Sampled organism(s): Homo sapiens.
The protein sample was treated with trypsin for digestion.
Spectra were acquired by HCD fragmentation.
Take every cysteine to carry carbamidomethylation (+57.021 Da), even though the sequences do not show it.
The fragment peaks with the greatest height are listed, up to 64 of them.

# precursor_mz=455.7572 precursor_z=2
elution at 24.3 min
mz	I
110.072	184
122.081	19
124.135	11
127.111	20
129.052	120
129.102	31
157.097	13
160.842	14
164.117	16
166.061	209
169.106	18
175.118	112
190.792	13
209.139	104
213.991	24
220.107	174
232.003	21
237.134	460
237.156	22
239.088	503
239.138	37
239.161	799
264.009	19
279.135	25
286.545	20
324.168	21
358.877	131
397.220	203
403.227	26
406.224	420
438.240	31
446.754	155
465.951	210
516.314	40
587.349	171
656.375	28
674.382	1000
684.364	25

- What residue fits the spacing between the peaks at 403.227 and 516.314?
  The difference is 113.087, which corresponds to leucine or isoleucine (L/I), residue mass 113.084.

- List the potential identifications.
  VHSAIVER
Match confidence: firm, 99%

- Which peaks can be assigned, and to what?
  175.118 -> y1 | 403.227 -> y3 | 516.314 -> y4 | 587.349 -> y5 | 674.382 -> y6 | 406.224 -> y7++ | 237.134 -> b2 | 324.168 -> b3 | 656.375 -> y6-H2O | 397.220 -> y7-H2O++ | 209.139 -> a2 | 446.754 -> precursor-H2O++ | 110.072 -> imm H

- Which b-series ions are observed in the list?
  b2 and b3.

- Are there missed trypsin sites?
  None.